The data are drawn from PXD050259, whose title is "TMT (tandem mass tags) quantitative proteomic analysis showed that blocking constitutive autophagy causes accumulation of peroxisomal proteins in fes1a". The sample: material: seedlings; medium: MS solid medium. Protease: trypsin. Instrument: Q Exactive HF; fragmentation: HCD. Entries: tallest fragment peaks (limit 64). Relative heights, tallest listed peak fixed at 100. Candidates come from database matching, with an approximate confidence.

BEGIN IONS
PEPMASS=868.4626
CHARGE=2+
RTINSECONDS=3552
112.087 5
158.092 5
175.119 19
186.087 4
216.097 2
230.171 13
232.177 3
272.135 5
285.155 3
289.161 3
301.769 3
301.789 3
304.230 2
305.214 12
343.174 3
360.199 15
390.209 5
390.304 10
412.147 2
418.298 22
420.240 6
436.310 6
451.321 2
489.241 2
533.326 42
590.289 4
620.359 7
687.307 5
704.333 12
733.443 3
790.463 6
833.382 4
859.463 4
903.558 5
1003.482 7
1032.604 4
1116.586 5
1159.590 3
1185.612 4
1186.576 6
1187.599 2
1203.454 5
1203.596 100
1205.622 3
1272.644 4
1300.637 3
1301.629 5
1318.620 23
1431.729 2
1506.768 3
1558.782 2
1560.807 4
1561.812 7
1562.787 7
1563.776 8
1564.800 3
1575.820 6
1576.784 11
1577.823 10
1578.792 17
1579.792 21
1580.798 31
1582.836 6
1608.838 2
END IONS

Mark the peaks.
175.119 -> y1, 289.161 -> y2, 360.199 -> y3, 489.241 -> y4, 590.289 -> y5, 704.333 -> y6, 833.382 -> y7, 1003.482 -> y9, 1203.596 -> y11, 1318.620 -> y12, 418.298 -> b1, 533.326 -> b2, 620.359 -> b3, 733.443 -> b4, 790.463 -> b5, 903.558 -> b6, 1561.812 -> b12, 158.092 -> y1-NH3, 272.135 -> y2-NH3, 343.174 -> y3-NH3, 687.307 -> y6-NH3, 1186.576 -> y11-NH3, 390.304 -> a1, 859.463 -> p-H2O^2, 186.087 -> int AN, 216.097 -> int NT, 112.087 -> imm R-NH3, 305.214 -> tag ion

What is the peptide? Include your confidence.
[+304.2071]-LDSIGLENTEANR (confidence 99%)

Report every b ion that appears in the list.
b1, b2, b3, b4, b5, b6 and b12.

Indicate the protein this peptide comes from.
Fructose-bisphosphate aldolase 2, chloroplastic (FBA2, Q944G9), residues 83 to 95 (shared; other genes: 1).

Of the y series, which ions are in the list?
y1, y2, y3, y4, y5, y6, y7, y9, y11 and y12.